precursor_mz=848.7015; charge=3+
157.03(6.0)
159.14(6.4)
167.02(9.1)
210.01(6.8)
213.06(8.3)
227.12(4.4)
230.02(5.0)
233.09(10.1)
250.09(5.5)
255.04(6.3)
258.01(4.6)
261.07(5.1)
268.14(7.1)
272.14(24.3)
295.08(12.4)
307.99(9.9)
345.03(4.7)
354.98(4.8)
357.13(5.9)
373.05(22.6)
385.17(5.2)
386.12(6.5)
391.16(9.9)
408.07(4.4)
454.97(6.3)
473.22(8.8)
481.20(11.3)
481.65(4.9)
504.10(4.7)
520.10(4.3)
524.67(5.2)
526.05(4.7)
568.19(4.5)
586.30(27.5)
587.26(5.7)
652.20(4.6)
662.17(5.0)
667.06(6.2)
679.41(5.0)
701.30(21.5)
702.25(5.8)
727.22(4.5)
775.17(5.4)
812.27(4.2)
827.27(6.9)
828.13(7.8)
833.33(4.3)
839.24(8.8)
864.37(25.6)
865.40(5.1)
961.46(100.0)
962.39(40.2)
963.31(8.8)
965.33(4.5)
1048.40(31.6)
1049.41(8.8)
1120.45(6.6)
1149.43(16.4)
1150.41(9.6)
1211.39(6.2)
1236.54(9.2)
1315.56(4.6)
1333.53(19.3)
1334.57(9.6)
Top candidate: SAIIM[Oxidation]M[Oxidation]C[Carbamidomethyl]PDC[Carbamidomethyl]PSTSPYDLSNPR
Chance of being right: 99%
Error: +1.0 ppm
Bonds covered: 14 of 21
Observed mass: 2543.083 Da
Peak labels:
157.03,y1-H2O
159.14,b2
272.14,y2 or b3
385.17,b4
386.12,y3
473.22,y4
481.20,y8++
524.67,y9++
568.19,y5-H2O
586.30,y5
587.26,y5 iso1
679.41,b6
701.30,y6
702.25,y6 iso1
839.24,b7
864.37,y7
865.40,y7 iso1
961.46,y8
962.39,y8 iso1
1048.40,y9
1049.41,y9 iso1
1149.43,y10
1150.41,y10 iso1
1211.39,b10
1236.54,y11
1315.56,y12-H2O
1333.53,y12
1334.57,y12 iso1

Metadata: Proteins were cut into peptides with trypsin. Fragmentation type: HCD. Fragments were measured at unit resolution, so match them within 0.5 m/z.